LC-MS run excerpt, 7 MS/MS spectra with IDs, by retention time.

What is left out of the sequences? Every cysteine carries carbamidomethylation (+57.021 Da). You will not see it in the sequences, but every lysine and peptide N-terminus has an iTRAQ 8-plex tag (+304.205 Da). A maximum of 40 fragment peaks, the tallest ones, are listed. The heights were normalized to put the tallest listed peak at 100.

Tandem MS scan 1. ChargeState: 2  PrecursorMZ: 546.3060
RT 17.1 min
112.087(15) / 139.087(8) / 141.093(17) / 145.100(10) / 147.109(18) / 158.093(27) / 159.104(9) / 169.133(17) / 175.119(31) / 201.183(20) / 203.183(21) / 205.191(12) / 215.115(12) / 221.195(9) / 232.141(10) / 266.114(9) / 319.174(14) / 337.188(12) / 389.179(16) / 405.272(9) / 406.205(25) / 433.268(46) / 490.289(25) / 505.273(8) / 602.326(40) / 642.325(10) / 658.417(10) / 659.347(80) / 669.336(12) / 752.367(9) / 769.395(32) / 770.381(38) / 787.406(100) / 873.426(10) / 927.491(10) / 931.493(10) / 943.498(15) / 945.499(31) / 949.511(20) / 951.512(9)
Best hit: QGPVSSGR (prob. 0.99)
Modified residues: only the fixed ones
Share of listed intensity explained: 44%
Matched peaks:
112.087(15) (imm(R-NH3)) / 139.087(8) (unassigned) / 141.093(17) (unassigned) / 145.100(10) (unassigned) / 147.109(18) (unassigned) / 158.093(27) (y1-NH3) / 159.104(9) (unassigned) / 169.133(17) (unassigned) / 175.119(31) (y1) / 201.183(20) (unassigned) / 203.183(21) (unassigned) / 205.191(12) (unassigned) / 215.115(12) (y2-NH3) / 221.195(9) (unassigned) / 232.141(10) (y2) / 266.114(9) (unassigned) / 319.174(14) (y3) / 337.188(12) (unassigned) / 389.179(16) (y4-NH3) / 405.272(9) (a1) / 406.205(25) (y4) / 433.268(46) (b1) / 490.289(25) (b2) / 505.273(8) (y5) / 602.326(40) (y6) / 642.325(10) (y7-NH3) / 658.417(10) (unassigned) / 659.347(80) (y7) / 669.336(12) (unassigned) / 752.367(9) (unassigned) / 769.395(32) (unassigned) / 770.381(38) (unassigned) / 787.406(100) (unassigned) / 873.426(10) (unassigned) / 927.491(10) (unassigned) / 931.493(10) (unassigned) / 943.498(15) (unassigned) / 945.499(31) (unassigned) / 949.511(20) (unassigned) / 951.512(9) (unassigned)

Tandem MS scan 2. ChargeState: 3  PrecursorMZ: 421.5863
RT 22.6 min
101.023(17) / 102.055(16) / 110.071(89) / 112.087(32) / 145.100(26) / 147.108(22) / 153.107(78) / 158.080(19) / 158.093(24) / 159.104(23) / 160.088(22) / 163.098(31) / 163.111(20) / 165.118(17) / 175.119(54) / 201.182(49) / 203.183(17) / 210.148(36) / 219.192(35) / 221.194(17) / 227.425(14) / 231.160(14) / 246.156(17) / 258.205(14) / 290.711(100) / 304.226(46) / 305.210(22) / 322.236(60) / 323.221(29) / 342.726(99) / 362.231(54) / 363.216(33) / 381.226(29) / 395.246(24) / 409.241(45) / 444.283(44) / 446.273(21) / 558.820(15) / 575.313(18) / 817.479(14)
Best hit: RVQELTGR (prob. 0.90)
Modified residues: only the fixed ones
Share of listed intensity explained: 19%
Matched peaks:
101.023(17) (unassigned) / 102.055(16) (imm(E)) / 110.071(89) (unassigned) / 112.087(32) (imm(R-NH3)) / 145.100(26) (unassigned) / 147.108(22) (unassigned) / 153.107(78) (unassigned) / 158.080(19) (unassigned) / 158.093(24) (y1-NH3) / 159.104(23) (unassigned) / 160.088(22) (unassigned) / 163.098(31) (unassigned) / 163.111(20) (unassigned) / 165.118(17) (unassigned) / 175.119(54) (y1) / 201.182(49) (unassigned) / 203.183(17) (unassigned) / 210.148(36) (unassigned) / 219.192(35) (unassigned) / 221.194(17) (unassigned) / 227.425(14) (unassigned) / 231.160(14) (b1(2+)) / 246.156(17) (unassigned) / 258.205(14) (unassigned) / 290.711(100) (unassigned) / 304.226(46) (unassigned) / 305.210(22) (cleaved tag) / 322.236(60) (unassigned) / 323.221(29) (unassigned) / 342.726(99) (unassigned) / 362.231(54) (unassigned) / 363.216(33) (unassigned) / 381.226(29) (unassigned) / 395.246(24) (unassigned) / 409.241(45) (b4(2+)) / 444.283(44) (unassigned) / 446.273(21) (y4) / 558.820(15) (unassigned) / 575.313(18) (y5) / 817.479(14) (b4)

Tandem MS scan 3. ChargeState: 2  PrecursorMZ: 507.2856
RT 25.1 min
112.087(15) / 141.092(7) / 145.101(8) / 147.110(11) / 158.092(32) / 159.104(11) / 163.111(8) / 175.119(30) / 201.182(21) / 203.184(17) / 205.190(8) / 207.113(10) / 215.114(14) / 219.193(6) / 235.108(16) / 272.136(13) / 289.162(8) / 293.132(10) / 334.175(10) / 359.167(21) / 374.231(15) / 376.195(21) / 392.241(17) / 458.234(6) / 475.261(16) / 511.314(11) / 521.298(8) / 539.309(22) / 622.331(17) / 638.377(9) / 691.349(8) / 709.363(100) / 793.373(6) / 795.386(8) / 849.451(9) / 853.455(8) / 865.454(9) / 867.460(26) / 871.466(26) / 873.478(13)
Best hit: SFVSGGR (prob. 0.99)
Modified residues: only the fixed ones
Share of listed intensity explained: 43%
Matched peaks:
112.087(15) (imm(R-NH3)) / 141.092(7) (unassigned) / 145.101(8) (unassigned) / 147.110(11) (unassigned) / 158.092(32) (y1-NH3) / 159.104(11) (unassigned) / 163.111(8) (unassigned) / 175.119(30) (y1) / 201.182(21) (unassigned) / 203.184(17) (unassigned) / 205.190(8) (unassigned) / 207.113(10) (unassigned) / 215.114(14) (y2-NH3) / 219.193(6) (unassigned) / 235.108(16) (unassigned) / 272.136(13) (y3-NH3) / 289.162(8) (y3) / 293.132(10) (unassigned) / 334.175(10) (internal FVS) / 359.167(21) (y4-NH3) / 374.231(15) (unassigned) / 376.195(21) (y4) / 392.241(17) (b1) / 458.234(6) (y5-NH3) / 475.261(16) (y5) / 511.314(11) (a2) / 521.298(8) (b2-H2O) / 539.309(22) (b2) / 622.331(17) (y6) / 638.377(9) (b3) / 691.349(8) (unassigned) / 709.363(100) (unassigned) / 793.373(6) (unassigned) / 795.386(8) (unassigned) / 849.451(9) (unassigned) / 853.455(8) (unassigned) / 865.454(9) (unassigned) / 867.460(26) (unassigned) / 871.466(26) (unassigned) / 873.478(13) (unassigned)

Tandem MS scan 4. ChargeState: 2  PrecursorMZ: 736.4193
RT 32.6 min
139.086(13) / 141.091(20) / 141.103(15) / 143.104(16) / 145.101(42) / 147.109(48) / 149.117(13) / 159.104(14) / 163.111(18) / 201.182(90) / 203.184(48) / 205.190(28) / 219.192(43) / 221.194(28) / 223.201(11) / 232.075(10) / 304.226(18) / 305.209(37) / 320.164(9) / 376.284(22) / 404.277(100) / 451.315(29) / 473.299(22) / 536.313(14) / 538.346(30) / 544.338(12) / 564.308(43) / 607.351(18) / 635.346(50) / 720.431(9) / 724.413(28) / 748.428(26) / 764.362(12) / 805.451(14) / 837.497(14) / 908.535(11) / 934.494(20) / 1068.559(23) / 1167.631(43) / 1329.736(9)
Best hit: VCALGESK (prob. 0.99)
Modified residues: only the fixed ones
Share of listed intensity explained: 47%
Matched peaks:
139.086(13) (unassigned) / 141.091(20) (unassigned) / 141.103(15) (unassigned) / 143.104(16) (unassigned) / 145.101(42) (unassigned) / 147.109(48) (unassigned) / 149.117(13) (unassigned) / 159.104(14) (unassigned) / 163.111(18) (unassigned) / 201.182(90) (unassigned) / 203.184(48) (unassigned) / 205.190(28) (unassigned) / 219.192(43) (unassigned) / 221.194(28) (unassigned) / 223.201(11) (unassigned) / 232.075(10) (internal CA) / 304.226(18) (unassigned) / 305.209(37) (cleaved tag) / 320.164(9) (unassigned) / 376.284(22) (a1) / 404.277(100) (b1) / 451.315(29) (y1) / 473.299(22) (unassigned) / 536.313(14) (a2) / 538.346(30) (y2) / 544.338(12) (unassigned) / 564.308(43) (b2) / 607.351(18) (a3) / 635.346(50) (b3) / 720.431(9) (a4) / 724.413(28) (y4) / 748.428(26) (b4) / 764.362(12) (unassigned) / 805.451(14) (b5) / 837.497(14) (y5) / 908.535(11) (y6) / 934.494(20) (b6) / 1068.559(23) (y7) / 1167.631(43) (unassigned) / 1329.736(9) (unassigned)

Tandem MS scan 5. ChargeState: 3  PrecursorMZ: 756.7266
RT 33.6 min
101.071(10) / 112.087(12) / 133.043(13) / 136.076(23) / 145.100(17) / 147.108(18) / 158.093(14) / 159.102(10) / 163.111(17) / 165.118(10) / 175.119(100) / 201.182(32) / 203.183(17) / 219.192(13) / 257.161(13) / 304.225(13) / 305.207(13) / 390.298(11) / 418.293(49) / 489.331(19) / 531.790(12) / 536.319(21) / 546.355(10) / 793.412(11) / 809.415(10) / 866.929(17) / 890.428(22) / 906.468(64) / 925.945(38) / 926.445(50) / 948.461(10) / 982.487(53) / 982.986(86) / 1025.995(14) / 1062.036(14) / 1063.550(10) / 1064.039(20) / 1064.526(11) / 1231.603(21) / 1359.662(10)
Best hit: LAGCSVQGERPGSEYVVR (prob. 0.99)
Modified residues: only the fixed ones
Share of listed intensity explained: 61%
Matched peaks:
101.071(10) (imm(Q)) / 112.087(12) (imm(R-NH3)) / 133.043(13) (imm(C(cam))) / 136.076(23) (imm(Y)) / 145.100(17) (unassigned) / 147.108(18) (unassigned) / 158.093(14) (y1-NH3) / 159.102(10) (unassigned) / 163.111(17) (unassigned) / 165.118(10) (unassigned) / 175.119(100) (y1) / 201.182(32) (unassigned) / 203.183(17) (unassigned) / 219.192(13) (unassigned) / 257.161(13) (y2-NH3) / 304.225(13) (unassigned) / 305.207(13) (unassigned) / 390.298(11) (a1) / 418.293(49) (b1) / 489.331(19) (b2) / 531.790(12) (y9(2+)) / 536.319(21) (y4) / 546.355(10) (b3) / 793.412(11) (b5) / 809.415(10) (y7) / 866.929(17) (b14(2+)) / 890.428(22) (y16(2+)) / 906.468(64) (y8) / 925.945(38) (y17(2+)) / 926.445(50) (y17(2+) M+1) / 948.461(10) (b15(2+)) / 982.487(53) (unassigned) / 982.986(86) (unassigned) / 1025.995(14) (unassigned) / 1062.036(14) (unassigned) / 1063.550(10) (unassigned) / 1064.039(20) (unassigned) / 1064.526(11) (unassigned) / 1231.603(21) (y11-NH3) / 1359.662(10) (y12-NH3)

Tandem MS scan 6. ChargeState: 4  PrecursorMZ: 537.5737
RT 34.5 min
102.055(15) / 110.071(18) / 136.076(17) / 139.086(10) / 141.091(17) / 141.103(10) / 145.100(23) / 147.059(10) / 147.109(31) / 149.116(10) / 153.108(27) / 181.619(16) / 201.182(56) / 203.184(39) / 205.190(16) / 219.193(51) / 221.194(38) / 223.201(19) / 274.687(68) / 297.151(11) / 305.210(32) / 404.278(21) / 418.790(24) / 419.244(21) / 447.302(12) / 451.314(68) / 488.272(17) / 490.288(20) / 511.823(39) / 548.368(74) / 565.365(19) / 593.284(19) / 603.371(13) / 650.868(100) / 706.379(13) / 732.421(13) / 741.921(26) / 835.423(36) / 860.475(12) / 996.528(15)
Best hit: VKGEYDVTVPK (prob. 0.99)
Modified residues: only the fixed ones
Share of listed intensity explained: 45%
Matched peaks:
102.055(15) (imm(E)) / 110.071(18) (unassigned) / 136.076(17) (imm(Y)) / 139.086(10) (unassigned) / 141.091(17) (unassigned) / 141.103(10) (unassigned) / 145.100(23) (unassigned) / 147.059(10) (unassigned) / 147.109(31) (unassigned) / 149.116(10) (unassigned) / 153.108(27) (unassigned) / 181.619(16) (unassigned) / 201.182(56) (unassigned) / 203.184(39) (unassigned) / 205.190(16) (unassigned) / 219.193(51) (unassigned) / 221.194(38) (unassigned) / 223.201(19) (unassigned) / 274.687(68) (y2(2+)) / 297.151(11) (unassigned) / 305.210(32) (cleaved tag) / 404.278(21) (b1) / 418.790(24) (b2(2+)) / 419.244(21) (unassigned) / 447.302(12) (b3(2+)) / 451.314(68) (y1) / 488.272(17) (unassigned) / 490.288(20) (unassigned) / 511.823(39) (b4(2+)) / 548.368(74) (y2) / 565.365(19) (unassigned) / 593.284(19) (unassigned) / 603.371(13) (unassigned) / 650.868(100) (b6(2+)) / 706.379(13) (unassigned) / 732.421(13) (unassigned) / 741.921(26) (b8-H2O(2+)) / 835.423(36) (unassigned) / 860.475(12) (unassigned) / 996.528(15) (unassigned)

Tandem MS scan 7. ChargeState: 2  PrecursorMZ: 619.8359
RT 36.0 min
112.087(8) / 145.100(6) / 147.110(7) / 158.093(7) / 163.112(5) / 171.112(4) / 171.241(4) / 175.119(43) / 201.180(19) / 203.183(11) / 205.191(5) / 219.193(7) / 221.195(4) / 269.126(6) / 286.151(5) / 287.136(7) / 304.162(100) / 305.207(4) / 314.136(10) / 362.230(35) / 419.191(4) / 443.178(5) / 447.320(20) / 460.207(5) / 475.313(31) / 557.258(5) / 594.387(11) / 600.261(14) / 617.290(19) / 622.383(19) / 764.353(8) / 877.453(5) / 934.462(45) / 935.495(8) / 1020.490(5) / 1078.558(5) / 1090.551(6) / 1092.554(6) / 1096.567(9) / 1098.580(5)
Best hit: GLFPTDER (prob. 0.99)
Modified residues: only the fixed ones
Share of listed intensity explained: 66%
Matched peaks:
112.087(8) (imm(R-NH3)) / 145.100(6) (unassigned) / 147.110(7) (unassigned) / 158.093(7) (y1-NH3) / 163.112(5) (unassigned) / 171.112(4) (unassigned) / 171.241(4) (unassigned) / 175.119(43) (y1) / 201.180(19) (unassigned) / 203.183(11) (unassigned) / 205.191(5) (unassigned) / 219.193(7) (unassigned) / 221.195(4) (unassigned) / 269.126(6) (unassigned) / 286.151(5) (y2-H2O) / 287.136(7) (y2-NH3) / 304.162(100) (y2) / 305.207(4) (unassigned) / 314.136(10) (internal PTD) / 362.230(35) (b1) / 419.191(4) (y3) / 443.178(5) (internal PTDE) / 447.320(20) (a2) / 460.207(5) (unassigned) / 475.313(31) (b2) / 557.258(5) (unassigned) / 594.387(11) (a3) / 600.261(14) (y5-NH3) / 617.290(19) (y5) / 622.383(19) (b3) / 764.353(8) (y6) / 877.453(5) (y7) / 934.462(45) (unassigned) / 935.495(8) (unassigned) / 1020.490(5) (unassigned) / 1078.558(5) (unassigned) / 1090.551(6) (unassigned) / 1092.554(6) (unassigned) / 1096.567(9) (unassigned) / 1098.580(5) (unassigned)

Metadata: The sample is from Capra hircus. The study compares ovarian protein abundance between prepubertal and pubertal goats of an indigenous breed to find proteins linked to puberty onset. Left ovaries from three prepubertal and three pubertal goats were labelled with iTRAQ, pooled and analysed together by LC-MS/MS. The sample: strain: Anhui white goat; material: ovary; itraq mix: prepubertal and pubertal ovaries. Digestion of the proteins employed trypsin. MS used: Q Exactive HF.